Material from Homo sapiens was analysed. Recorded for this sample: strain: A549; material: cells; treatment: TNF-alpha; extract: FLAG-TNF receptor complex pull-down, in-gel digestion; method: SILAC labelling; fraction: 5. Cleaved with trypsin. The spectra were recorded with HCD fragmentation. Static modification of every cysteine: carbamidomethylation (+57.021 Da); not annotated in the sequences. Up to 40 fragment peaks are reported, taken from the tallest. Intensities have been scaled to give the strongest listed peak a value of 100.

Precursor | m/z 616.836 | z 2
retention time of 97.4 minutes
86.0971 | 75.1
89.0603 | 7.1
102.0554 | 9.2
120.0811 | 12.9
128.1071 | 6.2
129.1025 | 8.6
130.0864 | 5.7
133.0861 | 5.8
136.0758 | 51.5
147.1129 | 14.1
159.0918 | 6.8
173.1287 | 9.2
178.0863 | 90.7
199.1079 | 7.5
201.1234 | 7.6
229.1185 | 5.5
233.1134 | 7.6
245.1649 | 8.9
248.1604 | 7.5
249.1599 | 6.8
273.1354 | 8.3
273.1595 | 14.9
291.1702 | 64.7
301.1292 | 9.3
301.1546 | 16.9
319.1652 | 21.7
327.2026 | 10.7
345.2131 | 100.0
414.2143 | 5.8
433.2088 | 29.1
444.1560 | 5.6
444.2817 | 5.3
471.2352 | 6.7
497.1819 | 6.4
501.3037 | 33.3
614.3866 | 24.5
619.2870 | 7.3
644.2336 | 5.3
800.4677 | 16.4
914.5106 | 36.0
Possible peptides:
1. (ac)-YLNWIGVPTK: 0.99
Chemical formula: C60H89N13O15 | Calculated mass: 1231.6601 Da | Cleavages seen: 8 of 9 | Measured neutral mass: 1231.657 Da | Residues the ladder does not order: Y1-L2
Identified fragments:
86.0971 | 75.1 immonium L/I
89.0603 | 7.1 ?
102.0554 | 9.2 ?
120.0811 | 12.9 ?
128.1071 | 6.2 ?
129.1025 | 8.6 y1-H2O
130.0864 | 5.7 y1-NH3
133.0861 | 5.8 ?
136.0758 | 51.5 immonium Y
147.1129 | 14.1 y1
159.0918 | 6.8 immonium W
173.1287 | 9.2 ?
178.0863 | 90.7 a1
199.1079 | 7.5 int(PT)
201.1234 | 7.6 ?
229.1185 | 5.5 ?
233.1134 | 7.6 ?
245.1649 | 8.9 ?
248.1604 | 7.5 y2
249.1599 | 6.8 ?
273.1354 | 8.3 int(NW-CO)
273.1595 | 14.9 ?
291.1702 | 64.7 a2
301.1292 | 9.3 int(NW)
301.1546 | 16.9 b2-H2O
319.1652 | 21.7 b2
327.2026 | 10.7 y3-H2O
345.2131 | 100.0 y3
414.2143 | 5.8 int(LNW)
433.2088 | 29.1 b3
444.1560 | 5.6 ?
444.2817 | 5.3 y4
471.2352 | 6.7 int(NWIG)
497.1819 | 6.4 ?
501.3037 | 33.3 y5
614.3866 | 24.5 y6
619.2870 | 7.3 b4
644.2336 | 5.3 ?
800.4677 | 16.4 y7
914.5106 | 36.0 y8